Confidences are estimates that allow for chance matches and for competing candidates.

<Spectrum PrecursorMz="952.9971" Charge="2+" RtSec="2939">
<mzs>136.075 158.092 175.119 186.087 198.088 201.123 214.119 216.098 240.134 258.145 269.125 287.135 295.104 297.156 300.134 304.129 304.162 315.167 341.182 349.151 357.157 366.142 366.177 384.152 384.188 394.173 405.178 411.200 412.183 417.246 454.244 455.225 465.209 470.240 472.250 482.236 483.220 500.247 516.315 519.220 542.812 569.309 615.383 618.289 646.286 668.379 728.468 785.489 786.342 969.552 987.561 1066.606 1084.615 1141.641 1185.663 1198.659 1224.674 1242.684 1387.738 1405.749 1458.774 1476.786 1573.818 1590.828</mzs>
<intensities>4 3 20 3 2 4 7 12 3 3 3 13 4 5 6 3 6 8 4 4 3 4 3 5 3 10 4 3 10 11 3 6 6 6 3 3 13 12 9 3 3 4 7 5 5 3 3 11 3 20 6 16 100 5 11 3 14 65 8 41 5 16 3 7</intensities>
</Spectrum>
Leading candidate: GGVTNAYGTPW[+15.9949]GLVVLER
P(correct): 0.90
Competing matches: none close
Modified residues: oxidation on W11
Molecular formula: C86H133N23O26
Theoretical neutral mass: 1903.9792 Da
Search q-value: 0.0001
Precursor neutral mass: 1903.980 Da
Order taken from the database: G1-V3
Annotation:
136.075,immonium Y
158.092,y1-NH3
175.119,y1
186.087,int. NA
198.088,int. TN-H2O
201.123,int. VT
214.119,b3
216.098,int. TN
240.134,int. GVT-H2O
258.145,int. GVT
287.135,y2-NH3
297.156,b4-H2O
300.134,int. PW[+15.9949]
304.162,y2
315.167,b4
349.151,int. NAY
357.157,int. PW[+15.9949]G
411.200,b5-H2O
412.183,b5-NH3
417.246,y3
470.240,int. PW[+15.9949]GL
472.250,a6
482.236,b6-H2O
483.220,b6-NH3
500.247,b6
516.315,y4
542.812,y9 2+
569.309,int. PW[+15.9949]GLV
615.383,y5
646.286,b7-NH3
668.379,int. PW[+15.9949]GLVV
728.468,y6
785.489,y7
969.552,y8-H2O
987.561,y8
1066.606,y9-H2O
1084.615,y9
1185.663,y10
1224.674,y11-H2O
1242.684,y11
1387.738,y12-H2O
1405.749,y12
1458.774,y13-H2O
1476.786,y13
1590.828,y14

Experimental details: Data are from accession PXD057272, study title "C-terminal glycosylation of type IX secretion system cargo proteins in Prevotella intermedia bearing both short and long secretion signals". The sample is from Prevotella intermedia ATCC 25611 = DSM 20706. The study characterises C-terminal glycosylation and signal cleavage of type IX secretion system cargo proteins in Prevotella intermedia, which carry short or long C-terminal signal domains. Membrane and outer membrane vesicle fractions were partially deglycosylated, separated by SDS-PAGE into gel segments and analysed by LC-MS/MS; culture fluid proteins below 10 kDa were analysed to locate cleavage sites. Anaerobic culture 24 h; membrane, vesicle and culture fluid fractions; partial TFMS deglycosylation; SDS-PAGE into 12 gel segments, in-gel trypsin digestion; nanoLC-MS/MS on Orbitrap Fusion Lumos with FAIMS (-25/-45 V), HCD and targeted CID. The sample: strain: ATCC 25611; medium: brain-heart infusion and tryptic soy broth with hemin, vitamin K and cysteine; time: 24 h growth. Protein digestion was performed with trypsin. The instrument was Orbitrap Fusion Lumos.